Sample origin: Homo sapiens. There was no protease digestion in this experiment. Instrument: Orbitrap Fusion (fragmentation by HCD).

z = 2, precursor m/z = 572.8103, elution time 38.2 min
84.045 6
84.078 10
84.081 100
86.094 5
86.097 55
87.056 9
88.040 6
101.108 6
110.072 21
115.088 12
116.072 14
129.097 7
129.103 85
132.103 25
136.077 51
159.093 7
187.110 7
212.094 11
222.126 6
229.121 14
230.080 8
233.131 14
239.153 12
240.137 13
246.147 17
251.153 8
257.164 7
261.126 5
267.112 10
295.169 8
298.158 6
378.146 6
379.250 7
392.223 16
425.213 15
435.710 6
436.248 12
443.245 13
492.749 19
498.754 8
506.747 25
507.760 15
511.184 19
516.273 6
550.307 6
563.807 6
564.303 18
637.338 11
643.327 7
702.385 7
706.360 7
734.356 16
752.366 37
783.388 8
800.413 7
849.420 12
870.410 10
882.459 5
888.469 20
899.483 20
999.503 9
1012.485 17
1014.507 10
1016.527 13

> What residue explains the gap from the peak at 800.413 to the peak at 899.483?
They sit 99.070 apart, and that matches valine (V) (residue mass 99.068).

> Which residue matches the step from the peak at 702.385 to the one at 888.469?
That is a gap of 186.084, so it matches tryptophan (W) (residue mass 186.079).

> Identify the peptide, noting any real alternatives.
KQWKDNVNL
Probability: 99%

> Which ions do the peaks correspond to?
84.081  imm K-NH3
86.097  imm L/I
132.103  y1
888.469  y7
899.483  b7
564.303  precursor-NH3^2
246.147  y2
229.121  y2-NH3
443.245  b3
1016.527  y8
240.137  b2-NH3
239.153  b2-H2O
87.056  imm N
999.503  y8-NH3
498.754  b8-NH3^2
783.388  b6-NH3
257.164  b2
159.093  imm W
702.385  y6
800.413  b6
101.108  a1
84.045  imm Q-NH3
563.807  precursor-H2O^2
88.040  imm D
882.459  b7-NH3
Probably co-isolated: KLHEEDPYI [z=2] - y2 295.169, b3 379.250, y3 392.223, b5 637.338, b6 752.366, b7 849.420, b8 1012.485